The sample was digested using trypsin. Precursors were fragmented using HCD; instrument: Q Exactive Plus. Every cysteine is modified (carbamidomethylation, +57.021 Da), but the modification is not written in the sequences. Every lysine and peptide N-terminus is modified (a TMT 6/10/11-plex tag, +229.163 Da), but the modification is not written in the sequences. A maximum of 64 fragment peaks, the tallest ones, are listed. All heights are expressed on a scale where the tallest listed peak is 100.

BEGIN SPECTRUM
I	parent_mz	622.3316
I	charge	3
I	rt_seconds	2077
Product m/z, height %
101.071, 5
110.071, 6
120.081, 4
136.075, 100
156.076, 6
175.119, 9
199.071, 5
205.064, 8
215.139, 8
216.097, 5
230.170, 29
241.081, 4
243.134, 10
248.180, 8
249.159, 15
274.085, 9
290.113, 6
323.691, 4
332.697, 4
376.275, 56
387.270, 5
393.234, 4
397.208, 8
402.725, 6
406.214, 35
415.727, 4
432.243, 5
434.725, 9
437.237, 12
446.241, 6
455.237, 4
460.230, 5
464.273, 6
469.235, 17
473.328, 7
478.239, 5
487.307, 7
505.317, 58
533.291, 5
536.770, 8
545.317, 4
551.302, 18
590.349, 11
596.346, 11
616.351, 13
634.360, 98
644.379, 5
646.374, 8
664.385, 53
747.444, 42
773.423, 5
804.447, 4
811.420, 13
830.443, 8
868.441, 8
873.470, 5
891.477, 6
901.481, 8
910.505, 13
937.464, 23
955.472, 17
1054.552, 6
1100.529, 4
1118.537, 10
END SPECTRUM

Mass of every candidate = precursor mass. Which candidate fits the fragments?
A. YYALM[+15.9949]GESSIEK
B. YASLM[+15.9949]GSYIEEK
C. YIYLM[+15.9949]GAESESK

Final answer: B, YASLM[+15.9949]GSYIEEK. Ion matches (b and y): 3 for A, 14 for B and 2 for C.

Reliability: 99%
Annotated peaks: Y immonium (136.075), internal M[+15.9949]G (205.064), internal IE-28 (215.139), intact tag (230.170), internal IE (243.134), y1 (376.275), b1 (393.234), b2 (464.273), y2-18 (487.307), y2 (505.317), b3-18 (533.291), b3 (551.302), y3-18 (616.351), y3 (634.360), b4-18 (646.374), b4 (664.385), y4 (747.444), b6-64 (804.447), b5 (811.420), b6 (868.441), b7-64 (891.477), y5 (910.505), b7-18 (937.464), b7 (955.472), y7 (1054.552), b8-18 (1100.529), b8 (1118.537)